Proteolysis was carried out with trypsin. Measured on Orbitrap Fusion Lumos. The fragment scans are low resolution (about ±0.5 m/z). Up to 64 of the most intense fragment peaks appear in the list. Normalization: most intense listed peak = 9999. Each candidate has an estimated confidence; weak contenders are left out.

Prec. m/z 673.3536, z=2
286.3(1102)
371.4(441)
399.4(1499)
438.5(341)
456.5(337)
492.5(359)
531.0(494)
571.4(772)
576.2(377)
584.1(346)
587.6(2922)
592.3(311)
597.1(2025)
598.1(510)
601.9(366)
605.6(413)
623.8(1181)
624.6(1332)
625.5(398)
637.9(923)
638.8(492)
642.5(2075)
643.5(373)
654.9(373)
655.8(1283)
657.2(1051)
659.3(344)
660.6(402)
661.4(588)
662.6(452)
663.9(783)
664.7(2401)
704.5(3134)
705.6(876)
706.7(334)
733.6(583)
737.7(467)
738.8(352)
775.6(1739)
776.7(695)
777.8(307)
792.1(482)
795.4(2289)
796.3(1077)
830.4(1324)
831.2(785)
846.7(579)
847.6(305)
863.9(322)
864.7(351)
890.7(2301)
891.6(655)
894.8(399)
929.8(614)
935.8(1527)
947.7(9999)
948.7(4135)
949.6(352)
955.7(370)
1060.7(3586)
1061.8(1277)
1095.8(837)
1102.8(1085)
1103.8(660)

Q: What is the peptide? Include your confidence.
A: TALLGDAPDTFPK - 99%

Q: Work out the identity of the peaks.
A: {"286.3": "b3", "371.4": "a4", "399.4": "b4", "438.5": "b5-H2O", "456.5": "b5", "492.5": "y4", "531.0": "y10++", "571.4": "b6", "587.6": "y11++", "624.6": "b7-H2O", "625.5": "b7-H2O isotope", "642.5": "b7", "643.5": "b7 isotope", "664.7": "p-H2O++", "704.5": "y6", "705.6": "y6 isotope", "775.6": "y7", "776.7": "y7 isotope", "890.7": "y8", "891.6": "y8 isotope", "947.7": "y9", "948.7": "y9 isotope", "955.7": "b10", "1060.7": "y10", "1061.8": "y10 isotope", "1102.8": "b11", "1103.8": "b11 isotope"}

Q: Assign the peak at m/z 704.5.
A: At m/z 704.5: y6, corresponding to the last 6 residues (PDTFPK), charge 1+.

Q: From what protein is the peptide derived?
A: ATP synthase subunit gamma, mitochondrial (SELMODRAFT_168610, D8R704), residues 96 to 108; the same sequence is also encoded elsewhere (other genes: 1).

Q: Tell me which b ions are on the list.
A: b3, b4, b5, b6, b7, b10 and b11.

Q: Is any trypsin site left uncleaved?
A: No site was missed.